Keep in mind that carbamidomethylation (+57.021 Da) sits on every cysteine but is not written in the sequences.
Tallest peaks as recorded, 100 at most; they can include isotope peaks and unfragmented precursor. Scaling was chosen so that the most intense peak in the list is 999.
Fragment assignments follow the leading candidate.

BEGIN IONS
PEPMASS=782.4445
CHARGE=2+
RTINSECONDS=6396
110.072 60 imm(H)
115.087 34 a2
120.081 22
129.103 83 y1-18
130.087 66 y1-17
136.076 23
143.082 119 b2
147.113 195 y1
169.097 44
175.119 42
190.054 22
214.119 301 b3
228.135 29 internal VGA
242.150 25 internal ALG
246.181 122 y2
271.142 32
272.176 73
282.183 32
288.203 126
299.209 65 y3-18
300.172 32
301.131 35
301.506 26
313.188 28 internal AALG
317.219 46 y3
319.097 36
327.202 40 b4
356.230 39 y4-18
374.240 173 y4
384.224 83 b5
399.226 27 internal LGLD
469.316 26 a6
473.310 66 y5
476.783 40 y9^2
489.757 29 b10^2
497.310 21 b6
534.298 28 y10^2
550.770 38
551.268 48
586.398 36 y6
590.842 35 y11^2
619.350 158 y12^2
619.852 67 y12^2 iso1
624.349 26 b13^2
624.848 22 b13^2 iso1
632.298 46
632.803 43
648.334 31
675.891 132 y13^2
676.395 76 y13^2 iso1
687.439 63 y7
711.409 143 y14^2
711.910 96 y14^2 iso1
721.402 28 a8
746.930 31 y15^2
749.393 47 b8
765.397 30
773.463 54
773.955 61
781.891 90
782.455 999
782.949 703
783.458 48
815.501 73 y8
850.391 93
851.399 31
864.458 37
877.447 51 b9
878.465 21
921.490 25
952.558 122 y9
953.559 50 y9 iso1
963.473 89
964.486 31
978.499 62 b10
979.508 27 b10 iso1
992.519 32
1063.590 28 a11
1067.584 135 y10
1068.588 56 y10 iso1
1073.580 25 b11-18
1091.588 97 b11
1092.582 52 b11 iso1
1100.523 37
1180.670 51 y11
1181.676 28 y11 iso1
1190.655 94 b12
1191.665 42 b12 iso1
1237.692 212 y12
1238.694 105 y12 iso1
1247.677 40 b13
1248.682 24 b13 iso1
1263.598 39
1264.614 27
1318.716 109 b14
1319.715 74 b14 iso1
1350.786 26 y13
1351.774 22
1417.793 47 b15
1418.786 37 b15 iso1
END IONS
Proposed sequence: AAALGLDHQTLVGAVK (0.99)
Mass error: -2.3 ppm
Backbone bonds with an ion: 15 of 15
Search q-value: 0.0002
Observed mass: 1562.874 Da

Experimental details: Conditions of this sample: organism: Gallus gallus; fraction: high-pH fraction 7. The digestion used trypsin. The fragmentation method was HCD, and the measurements were made on Q Exactive.